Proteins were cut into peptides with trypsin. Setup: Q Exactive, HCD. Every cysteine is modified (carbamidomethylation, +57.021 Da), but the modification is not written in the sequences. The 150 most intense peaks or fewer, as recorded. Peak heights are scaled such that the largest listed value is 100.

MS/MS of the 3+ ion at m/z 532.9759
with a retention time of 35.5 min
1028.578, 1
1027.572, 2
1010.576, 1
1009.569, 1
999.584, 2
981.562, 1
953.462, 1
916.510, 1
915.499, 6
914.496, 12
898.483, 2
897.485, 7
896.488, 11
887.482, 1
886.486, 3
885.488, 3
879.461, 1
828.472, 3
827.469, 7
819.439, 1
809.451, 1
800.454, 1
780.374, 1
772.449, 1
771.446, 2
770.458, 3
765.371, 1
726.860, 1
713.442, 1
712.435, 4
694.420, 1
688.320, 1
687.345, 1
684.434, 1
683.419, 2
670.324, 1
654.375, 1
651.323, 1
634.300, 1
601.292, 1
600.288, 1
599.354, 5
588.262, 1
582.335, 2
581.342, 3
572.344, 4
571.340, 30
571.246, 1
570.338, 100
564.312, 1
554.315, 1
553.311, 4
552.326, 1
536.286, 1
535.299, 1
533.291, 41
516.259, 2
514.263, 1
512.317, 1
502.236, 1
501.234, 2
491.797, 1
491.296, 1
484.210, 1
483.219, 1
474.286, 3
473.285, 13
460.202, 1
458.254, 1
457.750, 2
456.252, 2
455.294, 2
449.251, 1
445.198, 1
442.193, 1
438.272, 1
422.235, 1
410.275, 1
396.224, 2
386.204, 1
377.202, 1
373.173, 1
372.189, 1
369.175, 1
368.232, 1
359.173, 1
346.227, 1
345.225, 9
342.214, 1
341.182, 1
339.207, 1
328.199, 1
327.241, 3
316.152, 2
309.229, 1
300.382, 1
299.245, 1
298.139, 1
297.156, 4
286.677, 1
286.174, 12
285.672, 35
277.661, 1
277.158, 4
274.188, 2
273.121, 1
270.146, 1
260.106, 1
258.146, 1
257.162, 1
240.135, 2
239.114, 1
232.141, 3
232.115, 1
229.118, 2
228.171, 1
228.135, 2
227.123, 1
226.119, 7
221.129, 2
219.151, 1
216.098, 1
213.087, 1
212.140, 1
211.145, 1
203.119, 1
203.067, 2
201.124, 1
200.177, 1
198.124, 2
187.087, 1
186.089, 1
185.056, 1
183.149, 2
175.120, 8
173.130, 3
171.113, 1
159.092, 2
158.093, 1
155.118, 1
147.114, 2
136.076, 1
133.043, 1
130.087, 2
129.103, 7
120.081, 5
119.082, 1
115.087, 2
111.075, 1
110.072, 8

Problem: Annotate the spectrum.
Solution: 175.120 [y1 +R], 274.188 [y2 +V], 345.225 [y3 +A], 473.285 [y4 +Q], 570.338 [y5 +P], 285.672 [y5^2], 683.419 [y6 +L], 342.214 [y6^2], 770.458 [y7 +S], 885.488 [y8 +D], 228.171 [b2 +KV], 327.241 [b3 +V], 455.294 [b4 +Q], 512.317 [b5 +G], 599.354 [b6 +S], 712.435 [b7 +L], 827.469 [b8 +D], 914.496 [b9 +S], 457.750 [b9^2], 1027.572 [b10 +L], 158.093 [y1-17], 257.162 [y2-17], 328.199 [y3-17], 553.311 [y5-17], 277.158 [y5-17^2], 211.145 [b2-17], 309.229 [b3-18], 155.118 [b3-18^2], 438.272 [b4-17], 219.151 [b4-18^2], 581.342 [b6-18], 694.420 [b7-18], 809.451 [b8-18], 896.488 [b9-18], 1009.569 [b10-18], 200.177 [a2], 299.245 [a3], 999.584 [a10], 171.113 [internal AV], 173.130 [internal SL-28], 185.056 [internal DS-18], 186.089 [internal QG], 198.124 [internal PQ-28], 201.124 [internal SL], 203.067 [internal DS], 226.119 [internal PQ], 228.135 [internal VQ], 229.118 [internal LD], 240.135 [internal GSL-18], 258.146 [internal GSL], 273.121 [internal QGS], 297.156 [internal PQA], 298.139 [internal SLD-18], 316.152 [internal SLD], 372.189 [internal VQGS], 373.173 [internal GSLD], 386.204 [internal QGSL], 396.224 [internal PQAV], 227.123 [internal PQ 13C], 277.661 [y5-17^2 13C], 286.174 [y5^2 13C], 286.677 [y5^2 13C2], 346.227 [y3 13C], 458.254 [b9^2 13C], 474.286 [y4 13C], 554.315 [y5-17 13C], 571.340 [y5 13C], 572.344 [y5 13C2], 713.442 [b7 13C], 828.472 [b8 13C], 886.486 [y8 13C], 887.482 [y8 13C2], 897.485 [b9-18 13C], 898.483 [b9-18 13C2], 915.499 [b9 13C], 916.510 [b9 13C2], 1010.576 [b10-18 13C], 1028.578 [b10 13C]

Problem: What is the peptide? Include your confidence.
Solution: {"KVVQGSLDSLPQAVR": "confident"}

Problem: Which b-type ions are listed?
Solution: b2, b3, b4, b5, b6, b7, b8, b9 and b10.

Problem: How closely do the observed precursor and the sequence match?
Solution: With a calculated m/z of 532.9738, the error comes to +4.0 ppm.